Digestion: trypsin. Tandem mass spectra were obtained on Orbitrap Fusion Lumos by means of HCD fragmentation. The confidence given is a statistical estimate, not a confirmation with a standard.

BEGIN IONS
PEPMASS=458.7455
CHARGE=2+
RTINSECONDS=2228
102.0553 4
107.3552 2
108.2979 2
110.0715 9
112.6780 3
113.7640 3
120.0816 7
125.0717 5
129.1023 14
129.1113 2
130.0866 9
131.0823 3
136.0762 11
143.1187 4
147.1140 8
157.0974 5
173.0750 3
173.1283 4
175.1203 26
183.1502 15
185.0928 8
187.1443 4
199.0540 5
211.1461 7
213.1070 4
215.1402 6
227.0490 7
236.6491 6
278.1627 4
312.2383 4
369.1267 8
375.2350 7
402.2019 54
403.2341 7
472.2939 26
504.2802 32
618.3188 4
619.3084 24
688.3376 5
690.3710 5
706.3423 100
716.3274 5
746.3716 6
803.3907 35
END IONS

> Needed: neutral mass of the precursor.
The expression (m/z − 1.00728) × 2 evaluates to 915.476 Da.

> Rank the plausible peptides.
LPSN[Deamidated]TLDR (almost certain)

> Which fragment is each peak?
706.3423 y6, 402.2019 y7^2, 803.3907 y7, 504.2802 y4, 175.1203 y1, 619.3084 y5, 183.1502 a2, 185.0928 internal PS, 211.1461 b2, 403.2341 y3, 215.1402 internal TL, 688.3376 y6-H2O, 157.0974 internal PS-CO, 187.1443 internal TL-CO

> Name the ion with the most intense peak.
You are looking at y6 at m/z 706.3423, which corresponds to the last 6 residues (SNTLDR), charge 1+.

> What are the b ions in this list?
b2.

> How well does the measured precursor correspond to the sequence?
The mass error is +11.2 ppm, as the calculated m/z is 458.7404.

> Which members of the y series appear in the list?
y1, y3, y4, y5, y6 and y7.